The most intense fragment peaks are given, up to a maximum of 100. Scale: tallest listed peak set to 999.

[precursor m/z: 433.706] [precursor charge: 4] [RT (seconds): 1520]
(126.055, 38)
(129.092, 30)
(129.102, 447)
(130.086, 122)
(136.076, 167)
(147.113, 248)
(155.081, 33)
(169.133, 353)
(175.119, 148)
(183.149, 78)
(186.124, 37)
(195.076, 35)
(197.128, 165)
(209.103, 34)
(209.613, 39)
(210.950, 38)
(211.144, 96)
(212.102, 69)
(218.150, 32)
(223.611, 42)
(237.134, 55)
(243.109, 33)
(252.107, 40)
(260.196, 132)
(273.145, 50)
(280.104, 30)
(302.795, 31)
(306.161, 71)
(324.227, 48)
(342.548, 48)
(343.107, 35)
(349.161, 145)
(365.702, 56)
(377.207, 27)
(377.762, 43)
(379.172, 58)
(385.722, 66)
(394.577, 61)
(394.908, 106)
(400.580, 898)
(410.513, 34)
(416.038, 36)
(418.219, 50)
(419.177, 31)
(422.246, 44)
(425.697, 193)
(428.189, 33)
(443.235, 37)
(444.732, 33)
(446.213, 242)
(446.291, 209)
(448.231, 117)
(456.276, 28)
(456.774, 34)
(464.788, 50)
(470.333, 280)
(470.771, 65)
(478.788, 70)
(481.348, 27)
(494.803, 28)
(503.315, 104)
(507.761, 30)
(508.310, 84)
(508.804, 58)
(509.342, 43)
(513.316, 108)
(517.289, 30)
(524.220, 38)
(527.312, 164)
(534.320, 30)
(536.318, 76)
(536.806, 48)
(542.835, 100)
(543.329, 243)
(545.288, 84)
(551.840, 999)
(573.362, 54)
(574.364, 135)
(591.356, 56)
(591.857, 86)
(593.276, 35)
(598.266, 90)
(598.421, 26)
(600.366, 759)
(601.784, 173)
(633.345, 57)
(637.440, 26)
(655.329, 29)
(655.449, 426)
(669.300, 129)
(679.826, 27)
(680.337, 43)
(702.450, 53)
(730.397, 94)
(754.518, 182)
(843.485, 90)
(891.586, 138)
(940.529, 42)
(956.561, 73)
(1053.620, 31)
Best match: AGNMGVGMEDGERPRR
Probability correct: 0.90
Calculated monoisotopic mass: 1730.7941 Da | Share of listed intensity explained: 5% | Bonds covered: 7 of 15 | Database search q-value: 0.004 | Protein: Protein PRRC2A (Prrc2a, Q7TSC1) | Residues: 1222-1237 | Taxon: Mus musculus | Measured neutral mass: 1730.795 Da | Order not shown by the fragments: A1-N3, G5-V6, G7-M8, G11-R15
Assignments:
* 175.12 = y1 +R
* 385.72 = y6^2
* 443.24 = y7^2 +D
* 507.76 = y8^2 +E
* 601.78 = y10^2 +GM
* 679.83 = y12^2 +GV
* 243.11 = b3 +AGN
* 377.21 = y6-NH3^2
* 593.28 = y10-NH3^2

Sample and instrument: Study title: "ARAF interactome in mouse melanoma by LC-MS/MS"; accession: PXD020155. Origin (species): Mus musculus. Conditions of this sample: strain: NRAS-mutated mouse melanoma cells; material: cultured melanoma cells; medium: HAM F-12 with 10% fetal bovine serum; extract: anti-ARAF immunoprecipitation, on-bead tryptic digest. Digestion enzyme: trypsin. Data were collected with HCD fragmentation on Q Exactive HF-X.